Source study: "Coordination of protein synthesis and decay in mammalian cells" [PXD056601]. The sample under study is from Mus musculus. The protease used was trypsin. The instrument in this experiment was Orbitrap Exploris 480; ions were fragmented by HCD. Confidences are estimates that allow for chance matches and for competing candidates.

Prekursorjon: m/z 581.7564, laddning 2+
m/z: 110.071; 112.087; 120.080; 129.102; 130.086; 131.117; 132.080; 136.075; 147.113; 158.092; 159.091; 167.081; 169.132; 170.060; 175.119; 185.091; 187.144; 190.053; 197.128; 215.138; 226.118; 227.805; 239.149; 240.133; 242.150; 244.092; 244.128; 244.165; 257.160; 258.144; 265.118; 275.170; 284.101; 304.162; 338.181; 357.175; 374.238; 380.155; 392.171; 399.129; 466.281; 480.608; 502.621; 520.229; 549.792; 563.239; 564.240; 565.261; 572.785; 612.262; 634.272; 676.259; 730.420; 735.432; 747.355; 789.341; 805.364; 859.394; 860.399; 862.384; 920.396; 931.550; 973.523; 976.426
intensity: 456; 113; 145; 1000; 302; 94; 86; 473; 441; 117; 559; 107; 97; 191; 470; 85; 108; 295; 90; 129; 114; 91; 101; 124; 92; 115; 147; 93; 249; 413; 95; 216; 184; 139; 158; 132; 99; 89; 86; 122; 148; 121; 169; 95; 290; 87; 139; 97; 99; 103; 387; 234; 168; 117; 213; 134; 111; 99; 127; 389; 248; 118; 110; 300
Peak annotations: y1 +R = 175.119; y3 +C[Carbamidomethyl]G = 392.171; y4 +Q = 520.229; y5 +N = 634.272; y6 +I = 747.355; y7 +D = 862.384; y8 +N = 976.426; y1-NH3 = 158.092; b2-NH3 = 284.101; b3-NH3 = 399.129; imm(R-NH3) = 112.087; imm(W) = 159.091
Suggested sequence: WNDINQC[Carbamidomethyl]GR
Match confidence: firm
Modified residues: carbamidomethylation on C7; Elemental formula: C47H71N17O16S; Mass error: -0.3 ppm; Bonds covered: 7 of 8; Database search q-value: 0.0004; Species: Mus musculus; Cleavage: one end was not made by the enzyme